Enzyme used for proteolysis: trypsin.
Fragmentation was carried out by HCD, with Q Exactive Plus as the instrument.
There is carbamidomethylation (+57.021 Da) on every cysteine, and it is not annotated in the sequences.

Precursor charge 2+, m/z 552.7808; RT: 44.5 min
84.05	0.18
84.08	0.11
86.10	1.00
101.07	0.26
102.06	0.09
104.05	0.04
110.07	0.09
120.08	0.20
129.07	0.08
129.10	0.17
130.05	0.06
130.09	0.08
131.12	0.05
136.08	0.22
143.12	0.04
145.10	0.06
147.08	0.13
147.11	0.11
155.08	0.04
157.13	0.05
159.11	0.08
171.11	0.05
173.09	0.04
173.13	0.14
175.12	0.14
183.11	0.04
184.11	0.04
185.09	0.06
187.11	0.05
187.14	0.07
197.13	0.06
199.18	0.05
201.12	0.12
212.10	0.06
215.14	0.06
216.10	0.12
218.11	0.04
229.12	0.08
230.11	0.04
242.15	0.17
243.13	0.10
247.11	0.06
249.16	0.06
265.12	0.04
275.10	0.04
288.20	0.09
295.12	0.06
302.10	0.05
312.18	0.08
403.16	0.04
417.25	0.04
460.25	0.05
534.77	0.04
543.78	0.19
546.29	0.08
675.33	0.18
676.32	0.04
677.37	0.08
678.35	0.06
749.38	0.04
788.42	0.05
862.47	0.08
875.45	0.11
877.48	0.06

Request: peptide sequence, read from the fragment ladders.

At charge 2+, a precursor m/z of 552.7808 gives a neutral mass of 1103.547 Da.

y series, reading in from the C-terminus, initial value water plus a proton (19.018):
y1 175.12: +156.10 = R
y2 288.20: +113.08 = L/I
y3 417.25: +129.05 = E
y4 546.29: +129.04 = E
y5 675.33: +129.04 = E
y6 788.42: +113.09 = L/I
y7 875.45: +87.03 = S
Step from the final y ion to the whole peptide (MH+): 229.10 = a gap that may be Q + T (this step gives no order)

What the steps support is <gap 229.10>SLEEELR; they leave the rest open. I and L are not distinguished.

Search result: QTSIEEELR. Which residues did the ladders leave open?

229.10 = QT (calculated 229.106)
Total: 1103.546 Da calculated, 1103.547 Da from the precursor.

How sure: very high
Marked peaks: 84.05 E-H2O immonium, 86.10 L/I immonium, 101.07 a1, 102.06 E immonium, 175.12 y1, 212.10 b2-H2O, 230.11 b2, 288.20 y2, 417.25 y3, 543.78 parent-H2O++, 546.29 y4, 675.33 y5, 788.42 y6, 875.45 y7